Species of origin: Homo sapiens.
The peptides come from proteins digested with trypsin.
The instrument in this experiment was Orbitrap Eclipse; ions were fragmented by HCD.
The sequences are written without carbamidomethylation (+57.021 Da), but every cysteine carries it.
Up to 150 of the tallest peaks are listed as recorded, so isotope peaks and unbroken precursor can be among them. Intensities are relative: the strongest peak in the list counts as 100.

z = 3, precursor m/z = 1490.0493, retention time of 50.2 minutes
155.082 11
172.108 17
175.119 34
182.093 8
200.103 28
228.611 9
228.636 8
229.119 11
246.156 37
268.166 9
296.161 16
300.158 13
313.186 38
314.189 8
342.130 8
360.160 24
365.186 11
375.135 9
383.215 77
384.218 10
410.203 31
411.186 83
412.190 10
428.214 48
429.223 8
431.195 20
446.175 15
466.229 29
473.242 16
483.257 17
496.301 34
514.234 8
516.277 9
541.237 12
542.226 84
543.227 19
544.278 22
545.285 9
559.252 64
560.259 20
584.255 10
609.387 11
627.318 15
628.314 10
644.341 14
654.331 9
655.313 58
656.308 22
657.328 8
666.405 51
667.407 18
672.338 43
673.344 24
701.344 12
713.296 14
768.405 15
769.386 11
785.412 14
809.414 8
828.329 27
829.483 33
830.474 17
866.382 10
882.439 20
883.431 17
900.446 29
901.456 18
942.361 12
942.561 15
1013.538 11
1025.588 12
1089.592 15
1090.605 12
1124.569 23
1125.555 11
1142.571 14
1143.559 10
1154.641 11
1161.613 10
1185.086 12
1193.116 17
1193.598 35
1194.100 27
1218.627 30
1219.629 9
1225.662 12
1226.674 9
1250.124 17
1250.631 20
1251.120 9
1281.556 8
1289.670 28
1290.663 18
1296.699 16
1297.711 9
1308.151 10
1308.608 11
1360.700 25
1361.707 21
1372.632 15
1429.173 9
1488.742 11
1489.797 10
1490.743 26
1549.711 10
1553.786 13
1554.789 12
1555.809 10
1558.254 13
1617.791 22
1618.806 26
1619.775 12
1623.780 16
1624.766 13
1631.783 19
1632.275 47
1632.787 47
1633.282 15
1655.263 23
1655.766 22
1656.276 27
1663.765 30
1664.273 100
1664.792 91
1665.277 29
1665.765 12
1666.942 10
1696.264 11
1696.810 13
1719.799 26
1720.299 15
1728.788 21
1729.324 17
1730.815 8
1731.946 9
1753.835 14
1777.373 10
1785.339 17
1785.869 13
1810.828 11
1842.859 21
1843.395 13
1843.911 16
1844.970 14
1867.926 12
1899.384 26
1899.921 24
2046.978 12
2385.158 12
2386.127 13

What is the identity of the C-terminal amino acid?
Arginine (R)

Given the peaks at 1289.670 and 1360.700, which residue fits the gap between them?
The residue mass of alanine (A) is 71.037, which matches the gap of 71.030.

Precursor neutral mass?
4467.126 Da, obtained as 3 × (m/z − 1.00728).

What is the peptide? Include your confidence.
{"QALDMILDLEPDEELEDNPNQSDLIEQAAEM(ox)LYGLIHAR": "99%"}

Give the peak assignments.
m/z 172.108: a2
m/z 175.119: y1
m/z 182.093: b2-H2O
m/z 200.103: b2
m/z 229.119: internal LD
m/z 246.156: y2
m/z 296.161: b3-NH3
m/z 300.158: internal ALD
m/z 313.186: b3
m/z 314.189: b3 isotope
m/z 342.130: internal EPD
m/z 360.160: internal LDM
m/z 383.215: y3
m/z 384.218: y3 isotope
m/z 410.203: b4-H2O
m/z 411.186: b4-NH3
m/z 412.190: b4-NH3 isotope
m/z 428.214: b4
m/z 431.195: internal ALDM
m/z 473.242: internal LDMI
m/z 496.301: y4
m/z 541.237: b5-H2O
m/z 542.226: b5-NH3
m/z 543.227: b5-NH3 isotope
m/z 559.252: b5
m/z 560.259: b5 isotope
m/z 584.255: internal PDEEL
m/z 609.387: y5
m/z 644.341: a6
m/z 654.331: b6-H2O
m/z 655.313: b6-NH3
m/z 666.405: y6
m/z 667.407: y6 isotope
m/z 672.338: b6
m/z 673.344: b6 isotope
m/z 713.296: internal PDEELE
m/z 768.405: b7-NH3
m/z 785.412: b7
m/z 809.414: y14++
m/z 829.483: y7
m/z 882.439: b8-H2O
m/z 883.431: b8-NH3
m/z 900.446: b8
m/z 901.456: b8 isotope
m/z 942.561: y8
m/z 1013.538: b9
m/z 1025.588: y9-CH4SO
m/z 1089.592: y9
m/z 1124.569: b10-H2O
m/z 1125.555: b10-NH3
m/z 1142.571: b10
m/z 1193.116: y21++
m/z 1218.627: y10
m/z 1219.629: y10 isotope
m/z 1225.662: y11-CH4SO
m/z 1226.674: y11-CH4SO isotope
m/z 1250.124: y22++
m/z 1250.631: y22++ isotope
m/z 1289.670: y11
m/z 1290.663: y11 isotope
m/z 1296.699: y12-CH4SO
m/z 1297.711: y12-CH4SO isotope
m/z 1360.700: y12
m/z 1361.707: y12 isotope
m/z 1617.791: y14
m/z 1618.806: y14 isotope
m/z 1631.783: y29-CH4SO++
m/z 1632.275: y29-CH4SO++ isotope
m/z 1632.787: y29-CH4SO++ 2nd isotope
m/z 1633.282: y29-CH4SO++ 3rd isotope
m/z 1655.263: y29-NH3++
m/z 1655.766: y29-NH3++ isotope
m/z 1656.276: y29-NH3++ 2nd isotope
m/z 1663.765: y29++
m/z 1664.273: y29++ isotope
m/z 1719.799: y30-NH3++
m/z 1720.299: y30-NH3++ isotope
m/z 2385.158: y21

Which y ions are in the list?
y1, y2, y3, y4, y5, y6, y7, y8, y9, y10, y11, y12, y14, y21, y22 and y29.

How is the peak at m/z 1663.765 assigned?
m/z 1663.765 is labelled y29++, which refers to the last 29 residues (PDEELEDNPNQSDLIEQAAEMLYGLIHAR), charge 2+.